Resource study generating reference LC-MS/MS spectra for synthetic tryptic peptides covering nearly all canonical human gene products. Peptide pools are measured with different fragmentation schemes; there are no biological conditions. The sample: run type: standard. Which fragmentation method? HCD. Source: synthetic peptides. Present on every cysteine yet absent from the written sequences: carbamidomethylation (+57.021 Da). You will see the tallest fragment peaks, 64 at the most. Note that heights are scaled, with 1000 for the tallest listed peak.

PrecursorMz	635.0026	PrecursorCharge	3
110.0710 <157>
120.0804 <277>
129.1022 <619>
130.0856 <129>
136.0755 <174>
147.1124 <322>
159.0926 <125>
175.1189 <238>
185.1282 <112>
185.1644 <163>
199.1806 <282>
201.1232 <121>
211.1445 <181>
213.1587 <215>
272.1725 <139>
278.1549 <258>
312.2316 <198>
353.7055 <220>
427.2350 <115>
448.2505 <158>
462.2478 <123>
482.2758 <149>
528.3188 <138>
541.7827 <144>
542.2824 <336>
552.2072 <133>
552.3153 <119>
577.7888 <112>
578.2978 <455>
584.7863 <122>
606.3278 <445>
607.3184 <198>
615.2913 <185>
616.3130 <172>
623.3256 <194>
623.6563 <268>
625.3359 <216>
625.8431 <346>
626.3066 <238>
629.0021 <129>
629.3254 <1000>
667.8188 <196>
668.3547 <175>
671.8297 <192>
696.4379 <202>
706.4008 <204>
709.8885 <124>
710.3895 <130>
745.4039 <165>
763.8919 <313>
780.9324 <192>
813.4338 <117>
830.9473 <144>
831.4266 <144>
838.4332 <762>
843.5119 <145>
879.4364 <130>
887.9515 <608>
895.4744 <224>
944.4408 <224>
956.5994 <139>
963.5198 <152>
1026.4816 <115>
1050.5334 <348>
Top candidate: KNVINHFSCEILAVMK [99%]
Modifications: only the fixed ones; Mass error: +0.2 ppm; Matched intensity: 40%; Bonds covered: 10 of 15; Observed mass: 1901.986 Da
Peaks accounted for: {"147.1124": "y1", "278.1549": "y2", "448.2505": "y4", "1050.5334": "y9", "830.9473": "y14++", "887.9515": "y15++", "706.4008": "b6", "353.7055": "b6++", "427.2350": "b7++", "615.2913": "b10++", "671.8297": "b11++", "763.8919": "b13++", "813.4338": "b14++", "129.1022": "y1-H2O", "130.0856": "y1-NH3", "879.4364": "y15-NH3++", "552.3153": "b5-NH3", "462.2478": "b8-NH3++", "629.0021": "precursor-H2O+++", "629.3254": "precursor-NH3+++", "110.0710": "immonium H", "120.0804": "immonium F"}